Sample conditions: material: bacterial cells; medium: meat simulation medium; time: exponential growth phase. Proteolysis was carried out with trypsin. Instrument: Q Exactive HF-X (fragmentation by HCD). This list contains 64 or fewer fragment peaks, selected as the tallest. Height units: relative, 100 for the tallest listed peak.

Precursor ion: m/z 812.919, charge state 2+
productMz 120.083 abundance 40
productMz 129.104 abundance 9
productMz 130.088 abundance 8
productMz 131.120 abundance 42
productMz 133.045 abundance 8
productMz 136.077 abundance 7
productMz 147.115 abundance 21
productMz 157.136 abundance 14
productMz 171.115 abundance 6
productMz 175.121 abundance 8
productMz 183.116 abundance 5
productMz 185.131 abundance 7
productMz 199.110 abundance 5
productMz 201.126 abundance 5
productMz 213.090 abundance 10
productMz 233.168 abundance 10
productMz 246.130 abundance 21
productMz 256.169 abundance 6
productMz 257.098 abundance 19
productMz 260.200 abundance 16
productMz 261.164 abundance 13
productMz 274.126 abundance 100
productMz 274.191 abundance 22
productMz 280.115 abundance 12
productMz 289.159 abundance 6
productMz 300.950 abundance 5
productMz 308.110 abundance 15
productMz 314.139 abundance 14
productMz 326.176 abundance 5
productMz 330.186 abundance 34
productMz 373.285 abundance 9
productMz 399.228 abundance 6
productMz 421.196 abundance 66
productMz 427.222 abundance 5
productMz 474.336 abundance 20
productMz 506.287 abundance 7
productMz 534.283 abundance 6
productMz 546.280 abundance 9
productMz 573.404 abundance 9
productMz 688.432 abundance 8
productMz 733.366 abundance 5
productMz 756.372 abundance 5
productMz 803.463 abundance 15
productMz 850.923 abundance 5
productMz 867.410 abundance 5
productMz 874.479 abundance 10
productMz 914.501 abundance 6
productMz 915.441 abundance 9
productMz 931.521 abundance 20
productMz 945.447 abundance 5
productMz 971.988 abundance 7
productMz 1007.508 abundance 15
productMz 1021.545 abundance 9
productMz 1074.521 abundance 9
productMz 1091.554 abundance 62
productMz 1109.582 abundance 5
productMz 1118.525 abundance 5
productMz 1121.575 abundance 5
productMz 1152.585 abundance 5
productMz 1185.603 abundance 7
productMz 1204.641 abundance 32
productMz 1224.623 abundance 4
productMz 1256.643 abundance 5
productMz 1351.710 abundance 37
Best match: LC(cam)FLC(cam)QDDVTLIK, confident
Modifications: carbamidomethylation on C2 and carbamidomethylation on C5; Matched intensity: 65%; Cleavages seen: 12 of 12; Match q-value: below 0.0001; Order taken from the database: none
Peak labels:
120.083 imm F
129.104 y1-H2O
130.088 y1-NH3
133.045 imm C(cam)
147.115 y1
183.116 int(VT-H2O)
201.126 int(VT)
233.168 int(FL-CO)
246.130 a2
260.200 y2
261.164 int(FL)
274.126 b2
280.115 int(C(cam)F-CO)
308.110 int(C(cam)F)
373.285 y3
421.196 b3
474.336 y4
506.287 a4
534.283 b4
546.280 y9(2+)
573.404 y5
688.432 y6
756.372 y12(2+)
803.463 y7
914.501 y8-NH3
931.521 y8
1074.521 y9-NH3
1091.554 y9
1204.641 y10
1351.710 y11